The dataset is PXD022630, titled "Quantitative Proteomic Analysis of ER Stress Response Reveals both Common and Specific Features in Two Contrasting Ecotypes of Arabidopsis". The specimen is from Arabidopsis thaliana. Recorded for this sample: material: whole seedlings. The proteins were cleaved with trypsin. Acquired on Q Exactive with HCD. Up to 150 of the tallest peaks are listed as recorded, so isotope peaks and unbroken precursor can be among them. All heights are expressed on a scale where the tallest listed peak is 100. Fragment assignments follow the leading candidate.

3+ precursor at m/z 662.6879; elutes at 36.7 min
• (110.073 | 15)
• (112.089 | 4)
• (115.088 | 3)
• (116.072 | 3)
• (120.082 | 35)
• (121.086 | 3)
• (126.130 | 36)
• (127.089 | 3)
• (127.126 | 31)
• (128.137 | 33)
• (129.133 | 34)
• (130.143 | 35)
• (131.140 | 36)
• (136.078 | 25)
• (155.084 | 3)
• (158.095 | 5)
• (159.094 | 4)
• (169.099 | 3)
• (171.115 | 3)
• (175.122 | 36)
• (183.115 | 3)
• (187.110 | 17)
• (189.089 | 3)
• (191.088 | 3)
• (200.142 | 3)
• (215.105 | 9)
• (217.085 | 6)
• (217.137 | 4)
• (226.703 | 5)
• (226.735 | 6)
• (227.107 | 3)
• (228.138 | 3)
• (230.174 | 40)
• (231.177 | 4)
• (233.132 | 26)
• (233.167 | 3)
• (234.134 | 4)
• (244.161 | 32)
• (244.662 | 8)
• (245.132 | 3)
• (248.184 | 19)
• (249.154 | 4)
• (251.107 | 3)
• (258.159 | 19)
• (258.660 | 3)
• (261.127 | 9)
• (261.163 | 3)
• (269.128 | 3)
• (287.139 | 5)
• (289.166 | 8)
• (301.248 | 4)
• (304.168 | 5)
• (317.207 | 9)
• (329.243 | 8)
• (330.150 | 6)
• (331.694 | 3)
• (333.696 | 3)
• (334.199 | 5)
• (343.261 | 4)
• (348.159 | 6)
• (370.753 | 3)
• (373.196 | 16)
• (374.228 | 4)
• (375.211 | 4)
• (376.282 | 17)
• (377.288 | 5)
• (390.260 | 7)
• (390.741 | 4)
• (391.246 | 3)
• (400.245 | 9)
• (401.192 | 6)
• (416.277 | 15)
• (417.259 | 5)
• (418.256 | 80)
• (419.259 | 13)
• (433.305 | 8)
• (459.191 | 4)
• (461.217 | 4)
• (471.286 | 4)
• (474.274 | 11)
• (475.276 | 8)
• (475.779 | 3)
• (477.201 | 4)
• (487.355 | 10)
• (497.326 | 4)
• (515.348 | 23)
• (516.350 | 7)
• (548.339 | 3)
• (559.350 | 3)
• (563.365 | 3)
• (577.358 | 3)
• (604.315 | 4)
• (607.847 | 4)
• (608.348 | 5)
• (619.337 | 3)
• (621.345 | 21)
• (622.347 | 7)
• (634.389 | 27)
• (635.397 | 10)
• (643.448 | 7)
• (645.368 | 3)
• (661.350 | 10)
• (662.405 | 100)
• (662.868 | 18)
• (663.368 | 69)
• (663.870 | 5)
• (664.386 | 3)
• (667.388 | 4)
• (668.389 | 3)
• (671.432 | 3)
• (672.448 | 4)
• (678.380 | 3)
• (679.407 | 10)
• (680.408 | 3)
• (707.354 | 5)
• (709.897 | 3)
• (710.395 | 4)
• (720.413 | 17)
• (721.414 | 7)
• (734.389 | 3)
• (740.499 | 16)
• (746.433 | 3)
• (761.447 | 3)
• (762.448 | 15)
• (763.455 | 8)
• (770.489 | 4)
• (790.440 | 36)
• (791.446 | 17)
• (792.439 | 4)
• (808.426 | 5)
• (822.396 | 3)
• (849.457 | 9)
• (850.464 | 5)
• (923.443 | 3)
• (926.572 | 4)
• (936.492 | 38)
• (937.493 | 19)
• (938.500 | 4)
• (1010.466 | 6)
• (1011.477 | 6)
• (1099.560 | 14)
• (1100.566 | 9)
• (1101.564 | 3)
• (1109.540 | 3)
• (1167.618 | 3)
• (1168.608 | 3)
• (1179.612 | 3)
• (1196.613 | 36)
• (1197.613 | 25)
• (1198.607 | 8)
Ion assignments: {"175.122": "y1 +R", "304.168": "y2 +Q[+0.9840]", "474.274": "y4 +GI", "621.345": "y5 +F", "720.413": "y6 +V", "849.457": "y7 +E", "936.492": "y8 +S", "1099.560": "y9 +Y", "1196.613": "y10 +P", "317.207": "b1 +[+229.1629]-S", "418.256": "b2 +T", "790.440": "b5 +PFQ", "158.095": "y1-NH3", "287.139": "y2-NH3", "604.315": "y5-NH3", "400.245": "b2-H2O", "390.260": "a2", "762.448": "a5", "171.115": "int GI", "189.089": "int SE-CO", "217.085": "int SE", "217.137": "int PF-CO", "233.132": "int PY-CO", "245.132": "int PF", "251.107": "int YS", "261.127": "int PY", "330.150": "int PYS-H2O", "348.159": "int PYS", "373.196": "int PFQ", "417.259": "int VFGI", "477.201": "int PYSE", "112.089": "immonium R-NH3", "120.082": "immonium F", "136.078": "immonium Y", "230.174": "cleaved tag", "126.130": "tag reporter", "127.126": "tag reporter", "128.137": "tag reporter", "129.133": "tag reporter", "130.143": "tag reporter", "131.140": "tag reporter", "121.086": "immonium F M+1", "231.177": "cleaved tag M+1", "234.134": "int PY-CO M+1", "419.259": "b2 M+1", "622.347": "y5 M+1", "721.414": "y6 M+1", "763.455": "a5 M+1", "791.446": "b5 M+1", "792.439": "b5 M+2", "850.464": "y7 M+1", "937.493": "y8 M+1", "938.500": "y8 M+2", "1100.566": "y9 M+1", "1101.564": "y9 M+2", "1197.613": "y10 M+1", "1198.607": "y10 M+2"}
Peptide call: [+229.1629]-STPFQPYSEVFGIQ[+0.9840]R
Probability correct: 50%
Alternatives: [+229.1629]-STPFQPYSEVFGLQ[+0.9840]R (prob. 50%)
The sequence fits with Ile and with Leu.
Observed mass: 1985.042 Da